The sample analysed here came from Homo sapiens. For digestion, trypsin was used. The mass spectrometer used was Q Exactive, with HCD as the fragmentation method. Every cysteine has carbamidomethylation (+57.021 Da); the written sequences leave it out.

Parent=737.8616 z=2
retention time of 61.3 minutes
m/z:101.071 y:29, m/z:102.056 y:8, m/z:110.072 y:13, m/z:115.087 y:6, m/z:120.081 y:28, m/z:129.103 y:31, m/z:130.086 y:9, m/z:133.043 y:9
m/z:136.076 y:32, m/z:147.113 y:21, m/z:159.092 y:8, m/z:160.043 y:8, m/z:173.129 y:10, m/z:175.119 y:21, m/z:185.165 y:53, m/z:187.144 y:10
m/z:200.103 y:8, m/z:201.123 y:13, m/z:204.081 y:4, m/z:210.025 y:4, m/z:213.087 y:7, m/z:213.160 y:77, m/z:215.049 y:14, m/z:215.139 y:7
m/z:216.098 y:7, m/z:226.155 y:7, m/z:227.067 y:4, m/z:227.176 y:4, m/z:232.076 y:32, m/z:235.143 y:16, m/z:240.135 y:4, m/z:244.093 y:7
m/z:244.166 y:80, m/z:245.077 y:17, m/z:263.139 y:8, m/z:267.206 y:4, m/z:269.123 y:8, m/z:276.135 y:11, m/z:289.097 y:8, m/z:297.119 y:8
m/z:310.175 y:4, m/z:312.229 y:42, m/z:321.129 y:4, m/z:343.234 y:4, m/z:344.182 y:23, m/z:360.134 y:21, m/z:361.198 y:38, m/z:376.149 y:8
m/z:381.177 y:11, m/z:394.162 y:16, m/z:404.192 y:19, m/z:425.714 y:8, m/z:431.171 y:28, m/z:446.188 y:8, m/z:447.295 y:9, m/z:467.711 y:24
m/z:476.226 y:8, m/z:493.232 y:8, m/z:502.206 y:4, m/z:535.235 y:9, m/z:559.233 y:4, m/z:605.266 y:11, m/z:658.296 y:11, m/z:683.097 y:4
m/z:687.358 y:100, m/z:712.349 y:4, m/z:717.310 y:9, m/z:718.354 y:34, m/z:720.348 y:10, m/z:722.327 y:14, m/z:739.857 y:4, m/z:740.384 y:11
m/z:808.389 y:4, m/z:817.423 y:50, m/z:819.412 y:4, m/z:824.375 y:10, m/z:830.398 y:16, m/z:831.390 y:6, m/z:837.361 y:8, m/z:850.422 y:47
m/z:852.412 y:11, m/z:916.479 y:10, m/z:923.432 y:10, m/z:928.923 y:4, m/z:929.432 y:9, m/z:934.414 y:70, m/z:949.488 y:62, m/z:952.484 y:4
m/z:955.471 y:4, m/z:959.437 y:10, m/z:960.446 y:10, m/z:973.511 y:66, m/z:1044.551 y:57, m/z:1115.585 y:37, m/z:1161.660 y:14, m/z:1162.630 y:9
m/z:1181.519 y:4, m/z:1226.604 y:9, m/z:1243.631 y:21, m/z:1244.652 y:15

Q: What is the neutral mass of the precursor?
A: The neutral mass is 1473.709 Da, from (m/z − 1.00728) × 2.

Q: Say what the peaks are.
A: 101.071: Q immonium, 102.056: E immonium, 133.043: C(cam) immonium, 159.092: W immonium, 175.119: y1, 200.103: int. AAG, 204.081: a2, 232.076: b2, 312.229: int. VVI, 360.134: b3, 361.198: y2, 431.171: b4, 476.226: y3, 502.206: b5, 559.233: b6, 605.266: y4, 658.296: b7, 718.354: y5, 817.423: y6, 916.479: y7, 973.511: y8, 1044.551: y9, 1115.585: y10, 1226.604: y11-NH3, 1243.631: y11

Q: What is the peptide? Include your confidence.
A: ACQAAGVVIEDWR (prob. 99%)

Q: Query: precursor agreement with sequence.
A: Theoretical m/z = 737.8590, thus error = +3.5 ppm.

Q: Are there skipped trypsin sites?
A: Zero missed sites.

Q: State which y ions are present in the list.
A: y1, y2, y3, y4, y5, y6, y7, y8, y9, y10 and y11.